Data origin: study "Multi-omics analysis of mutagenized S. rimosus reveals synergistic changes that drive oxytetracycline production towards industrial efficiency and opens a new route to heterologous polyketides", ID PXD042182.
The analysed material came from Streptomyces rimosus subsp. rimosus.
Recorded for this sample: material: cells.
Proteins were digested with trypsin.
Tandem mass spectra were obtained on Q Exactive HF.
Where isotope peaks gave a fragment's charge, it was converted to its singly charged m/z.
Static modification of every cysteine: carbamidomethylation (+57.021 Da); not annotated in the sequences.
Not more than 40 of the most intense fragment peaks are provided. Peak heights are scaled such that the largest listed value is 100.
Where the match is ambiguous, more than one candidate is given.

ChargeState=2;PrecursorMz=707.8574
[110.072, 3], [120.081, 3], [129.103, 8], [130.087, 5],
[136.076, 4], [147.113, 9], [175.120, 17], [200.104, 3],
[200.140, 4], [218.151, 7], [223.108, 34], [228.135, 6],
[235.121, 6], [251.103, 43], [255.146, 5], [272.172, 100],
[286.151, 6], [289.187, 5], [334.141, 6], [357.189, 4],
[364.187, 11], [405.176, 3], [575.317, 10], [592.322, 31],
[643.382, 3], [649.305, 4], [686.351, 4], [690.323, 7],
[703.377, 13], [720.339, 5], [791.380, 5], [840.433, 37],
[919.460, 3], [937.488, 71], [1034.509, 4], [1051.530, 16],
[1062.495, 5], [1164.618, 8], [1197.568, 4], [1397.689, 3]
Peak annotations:
- 147.11: y1
- 218.15: y2
- 289.19: y3
- 575.32: y6
- 703.38: y7
- 840.43: y8
- 937.49: y9
- 1051.53: y10
- 1164.62: y11
- 251.10: b2
- 364.19: b3
- 1197.57: b11
- 129.10: y1-H2O
- 130.09: y1-NH3
- 200.14: y2-H2O
- 686.35: y7-NH3
- 1034.51: y10-NH3
- 223.11: a2
- 200.10: internal AQ
- 228.14: internal IN
- 235.12: internal PH
- 649.31: internal PHQSAQ
- 110.07: immonium H
- 136.08: immonium Y
Sequence: SYINPHQSAQAAK (very high)
Mods: none; Elemental formula: C61H95N19O20; Monoisotopic mass: 1413.7001 Da; Error: +0.1 ppm; Intensity explained: 61%; Organism: Streptomyces rimosus; Neutral mass: 1413.700 Da; Order not fixed by the main ion series: S1-Y2, S8-Q10